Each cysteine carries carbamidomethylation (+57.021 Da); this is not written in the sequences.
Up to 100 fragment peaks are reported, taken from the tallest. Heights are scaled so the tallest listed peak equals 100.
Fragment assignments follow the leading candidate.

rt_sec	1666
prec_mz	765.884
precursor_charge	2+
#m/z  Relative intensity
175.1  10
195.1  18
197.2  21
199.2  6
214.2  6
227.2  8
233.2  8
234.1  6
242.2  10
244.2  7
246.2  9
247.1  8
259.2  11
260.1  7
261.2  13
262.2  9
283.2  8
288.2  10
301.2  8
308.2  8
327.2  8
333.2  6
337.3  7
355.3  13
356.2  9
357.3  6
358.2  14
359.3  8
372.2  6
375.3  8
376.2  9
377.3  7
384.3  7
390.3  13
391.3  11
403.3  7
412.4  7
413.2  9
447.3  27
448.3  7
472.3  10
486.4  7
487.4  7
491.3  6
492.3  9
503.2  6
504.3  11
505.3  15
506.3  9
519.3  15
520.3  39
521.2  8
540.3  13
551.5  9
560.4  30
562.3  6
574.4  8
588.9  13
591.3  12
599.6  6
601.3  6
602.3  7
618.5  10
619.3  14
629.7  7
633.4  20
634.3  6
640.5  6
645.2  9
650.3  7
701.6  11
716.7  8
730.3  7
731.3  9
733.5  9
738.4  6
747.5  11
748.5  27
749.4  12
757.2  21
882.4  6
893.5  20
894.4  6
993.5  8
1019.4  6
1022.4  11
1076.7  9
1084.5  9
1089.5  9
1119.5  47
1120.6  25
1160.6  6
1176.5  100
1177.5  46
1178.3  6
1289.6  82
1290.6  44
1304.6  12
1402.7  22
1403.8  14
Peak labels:
  175.1 y1
  262.2 y2
  333.2 y3
  447.3 y4
  562.3 y5
  633.4 y6
  893.5 y8
  1022.4 y9
  1119.5 y10
  560.4 y10^2
  1176.5 y11
  588.9 y11^2
  1289.6 y12
  1402.7 y13
  242.2 b2
  355.3 b3
  412.4 b4
  1084.5 b10
  244.2 y2-H2O
  337.3 b3-H2O
  491.3 b5-H2O
  492.3 b5-NH3
  214.2 a2
  327.2 a3
  757.2 precursor-H2O^2
  448.3 y4 M+1
  634.3 y6 M+1
  894.4 y8 M+1
  1120.6 y10 M+1
  1177.5 y11 M+1
  1290.6 y12 M+1
  1403.8 y13 M+1
Candidate: KILGPEEMADNASR - 0.99
Formula: C63H107N19O23S
Calculated monoisotopic mass: 1529.7508 Da
Share of listed intensity explained: 49%
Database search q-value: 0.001
Measured neutral mass: 1529.753 Da
Order taken from the database: E7-M8

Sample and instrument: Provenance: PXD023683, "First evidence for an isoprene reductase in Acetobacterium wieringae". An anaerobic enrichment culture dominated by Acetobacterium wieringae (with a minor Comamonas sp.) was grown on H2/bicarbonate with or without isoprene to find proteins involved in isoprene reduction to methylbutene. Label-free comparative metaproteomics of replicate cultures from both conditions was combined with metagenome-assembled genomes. Experimental condition: organism: enrichment culture (Acetobacterium wieringae and Comamonas sp.); material: cells; medium: H2/bicarbonate minimal medium; treatment: isoprene; time: 10 days. Enzymatic digestion was performed using trypsin. Spectra were acquired by HCD fragmentation; the instrument was Orbitrap Fusion Lumos. The fragment scans are low resolution (about ±0.5 m/z).